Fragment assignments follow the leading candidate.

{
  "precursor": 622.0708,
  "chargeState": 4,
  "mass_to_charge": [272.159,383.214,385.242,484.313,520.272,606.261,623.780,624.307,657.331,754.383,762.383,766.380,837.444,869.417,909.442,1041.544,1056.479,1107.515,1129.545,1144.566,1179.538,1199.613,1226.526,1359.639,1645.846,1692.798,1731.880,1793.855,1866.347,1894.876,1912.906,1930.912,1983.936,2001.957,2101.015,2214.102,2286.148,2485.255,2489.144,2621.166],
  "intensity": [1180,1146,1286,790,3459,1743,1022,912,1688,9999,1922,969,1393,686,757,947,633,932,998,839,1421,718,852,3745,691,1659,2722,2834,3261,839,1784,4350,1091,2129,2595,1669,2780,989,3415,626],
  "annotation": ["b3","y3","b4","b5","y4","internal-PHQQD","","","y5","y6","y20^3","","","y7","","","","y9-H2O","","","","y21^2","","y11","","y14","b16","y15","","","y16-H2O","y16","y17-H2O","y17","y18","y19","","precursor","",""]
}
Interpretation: SLALVAHTGYLPHQQDPHHAHR 99%
Mods: none; Elemental formula: C110H165N37O30; Precursor mass error: +0.7 ppm; Bonds covered: 14 of 21; Protein: DmX-like protein 1 (Dmxl1, Q6PNC0); Location: 322-343; Organism: Mus musculus; Neutral mass: 2484.254 Da; Stretches of unproven order: G9-L11, P12-Q15, A20-R22

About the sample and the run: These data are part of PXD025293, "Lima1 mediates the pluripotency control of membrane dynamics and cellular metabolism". Taxonomy: Mus musculus. Sample details: treatment: proximity-dependent biotinylation of Lima1 interactors; extract: anti-biotin antibody enrichment of biotinylated peptides. The peptides come from proteins digested with trypsin. Which instrument? timsTOF Pro. Note that fragments of known charge are reported as if singly charged.